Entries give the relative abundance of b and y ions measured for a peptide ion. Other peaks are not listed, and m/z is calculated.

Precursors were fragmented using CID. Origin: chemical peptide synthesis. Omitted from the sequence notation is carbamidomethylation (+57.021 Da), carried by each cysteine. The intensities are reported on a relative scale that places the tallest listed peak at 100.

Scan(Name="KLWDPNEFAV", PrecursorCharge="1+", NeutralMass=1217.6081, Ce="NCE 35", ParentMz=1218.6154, peaks=[(428.27,4,"b3"),(465.23,2,"y4"),(543.29,40,"b4"),(640.35,1,"b5"),(676.33,87,"y6"),(754.39,5,"b6"),(791.36,10,"y7"),(883.43,40,"b7"),(977.44,9,"y8"),(1030.50,54,"b8"),(1090.52,5,"y9"),(1101.54,100,"b9")])

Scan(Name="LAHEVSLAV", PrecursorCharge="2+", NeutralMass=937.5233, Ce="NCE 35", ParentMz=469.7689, peaks=[(185.13,3,"b2"),(189.12,25,"y2"),(226.12,1,"b4 2+"),(302.21,3,"y3"),(319.17,1,"b6 2+"),(322.19,3,"b3"),(375.71,6,"b7 2+"),(377.71,1,"y7 2+"),(389.24,7,"y4"),(411.23,95,"b8 2+"),(413.23,1,"y8 2+"),(451.23,10,"b4"),(488.31,1,"y5"),(550.30,13,"b5"),(617.35,1,"y6"),(637.33,10,"b6"),(750.41,40,"b7"),(754.41,1,"y7"),(821.45,100,"b8"),(825.45,1,"y8")])

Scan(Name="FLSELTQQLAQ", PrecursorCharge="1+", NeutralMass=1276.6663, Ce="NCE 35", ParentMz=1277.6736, peaks=[(459.26,3,"y4"),(477.23,1,"b4"),(587.31,5,"y5"),(590.32,3,"b5"),(688.36,9,"y6"),(691.37,3,"b6"),(801.45,14,"y7"),(819.42,13,"b7"),(930.49,9,"y8"),(947.48,33,"b8"),(1017.52,6,"y9"),(1060.57,78,"b9"),(1130.61,1,"y10"),(1131.60,100,"b10")])

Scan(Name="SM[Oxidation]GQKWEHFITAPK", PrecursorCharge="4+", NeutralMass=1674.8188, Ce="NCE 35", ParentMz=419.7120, peaks=[(122.59,1,"y2 2+"),(147.11,8,"y1"),(158.10,1,"y3 2+"),(208.63,3,"y4 2+"),(235.07,25,"b2"),(244.17,100,"y2"),(265.17,4,"y5 2+"),(274.63,6,"b5 2+"),(292.10,5,"b3"),(315.20,16,"y3"),(334.15,8,"b8 3+"),(338.71,21,"y6 2+"),(367.67,7,"b6 2+"),(376.87,27,"y9 3+"),(407.23,17,"y7 2+"),(416.25,1,"y4"),(420.15,1,"b4"),(432.19,3,"b7 2+"),(454.55,7,"b11 3+"),(471.76,10,"y8 2+"),(478.23,4,"b12 3+"),(500.72,81,"b8 2+"),(510.58,11,"b13 3+"),(529.33,40,"y5"),(530.27,91,"y13 3+"),(548.25,7,"b5"),(564.80,48,"y9 2+"),(574.25,42,"b9 2+"),(628.84,4,"y10 2+"),(630.80,11,"b10 2+"),(676.40,11,"y6"),(681.32,8,"b11 2+"),(716.84,27,"b12 2+"),(734.33,1,"b6"),(765.36,1,"b13 2+"),(794.90,1,"y13 2+"),(813.46,1,"y7"),(863.37,2,"b7"),(942.50,1,"y8"),(1000.43,1,"b8"),(1128.58,1,"y9")])

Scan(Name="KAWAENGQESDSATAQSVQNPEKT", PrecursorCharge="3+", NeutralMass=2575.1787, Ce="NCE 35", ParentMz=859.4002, peaks=[(248.16,1,"y2"),(377.20,1,"y3"),(379.19,1,"b7 2+"),(386.22,1,"b3"),(408.22,1,"y7 2+"),(443.21,1,"b8 2+"),(457.26,4,"b4"),(474.26,18,"y4"),(507.74,1,"b9 2+"),(515.76,1,"y9 2+"),(551.25,1,"b10 2+"),(551.28,1,"y10 2+"),(586.30,2,"b5"),(588.30,18,"y5"),(601.80,2,"y11 2+"),(608.77,2,"b11 2+"),(637.32,1,"y12 2+"),(652.28,3,"b12 2+"),(680.84,1,"y13 2+"),(687.80,5,"b13 2+"),(700.34,2,"b6"),(716.36,10,"y6"),(738.32,10,"b14 2+"),(738.35,10,"y14 2+"),(757.36,3,"b7"),(773.84,15,"b15 2+"),(781.87,1,"y15 2+"),(815.43,8,"y7"),(837.87,31,"b16 2+"),(846.39,1,"y16 2+"),(881.39,14,"b17 2+"),(885.42,5,"b8"),(902.46,15,"y8"),(910.42,1,"y17 2+"),(930.92,21,"b18 2+"),(938.93,1,"y18 2+"),(994.95,48,"b19 2+"),(995.95,16,"y19 2+"),(1014.46,4,"b9"),(1030.52,9,"y9"),(1051.97,100,"b20 2+"),(1060.47,1,"y20 2+"),(1095.99,1,"y21 2+"),(1100.50,2,"b21 2+"),(1101.50,6,"b10"),(1101.55,6,"y10"),(1165.02,98,"b22 2+"),(1189.03,1,"y22 2+"),(1202.60,4,"y11"),(1216.52,3,"b11"),(1224.55,1,"y23 2+"),(1229.07,6,"b23 2+"),(1273.64,1,"y12"),(1303.55,1,"b12"),(1360.67,1,"y13"),(1374.59,3,"b13"),(1475.64,2,"b14"),(1475.70,2,"y14"),(1546.68,2,"b15"),(1562.73,1,"y15"),(1674.74,1,"b16"),(1691.77,1,"y16"),(1761.77,1,"b17"),(1819.83,1,"y17"),(1860.84,1,"b18"),(1988.89,1,"b19"),(1990.89,1,"y19")])